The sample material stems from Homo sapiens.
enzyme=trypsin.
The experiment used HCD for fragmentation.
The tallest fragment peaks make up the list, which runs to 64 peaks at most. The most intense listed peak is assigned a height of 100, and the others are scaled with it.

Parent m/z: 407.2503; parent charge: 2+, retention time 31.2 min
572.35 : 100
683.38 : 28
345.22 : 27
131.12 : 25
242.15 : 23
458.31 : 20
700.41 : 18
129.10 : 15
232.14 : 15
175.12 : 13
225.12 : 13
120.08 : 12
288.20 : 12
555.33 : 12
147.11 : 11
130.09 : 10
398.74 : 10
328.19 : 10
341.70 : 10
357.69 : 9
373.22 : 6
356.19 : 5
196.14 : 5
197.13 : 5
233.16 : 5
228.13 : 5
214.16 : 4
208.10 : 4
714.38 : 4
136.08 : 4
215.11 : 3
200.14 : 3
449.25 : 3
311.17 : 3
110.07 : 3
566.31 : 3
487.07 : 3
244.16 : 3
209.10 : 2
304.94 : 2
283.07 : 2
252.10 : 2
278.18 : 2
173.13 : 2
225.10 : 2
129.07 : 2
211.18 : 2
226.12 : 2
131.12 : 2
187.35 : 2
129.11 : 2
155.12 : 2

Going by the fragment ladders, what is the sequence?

The neutral mass is 812.486 Da for the 2+ precursor at m/z 407.2503.

Stepping through the y ions from the C-terminus, beginning from water plus a proton (19.018):
y1 175.12: +156.10 = R
y2 232.14: +57.02 = G
y3 345.22: +113.08 = L/I
y4 458.31: +113.09 = L/I
y5 572.35: +114.04 = N
y6 700.41: +128.06 = Q
Whole peptide (MH+) minus the last y ion: 113.08 = L/I

b series from the N-terminal end, starting value H+ (1.007):
b2 242.15: +241.14 = perhaps L/I + Q (order unknown)
b3 356.19: +114.04 = N

Match: LQNIIGR, calculated mass 812.487 Da. These steps cannot tell L from I.

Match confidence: very strong
Ion assignments: y1 175.12 | y2 232.14 | y3 345.22 | y4 458.31 | y5 572.35 | y6 700.41 | b2 242.15 | b3 356.19 | y2-NH3 215.11 | y5-NH3 555.33 | y6-NH3 683.38 | b2-NH3 225.12 | a2 214.16 | a3 328.19 | precursor-NH3++ 398.74 | int NI-CO 200.14 | int NI 228.13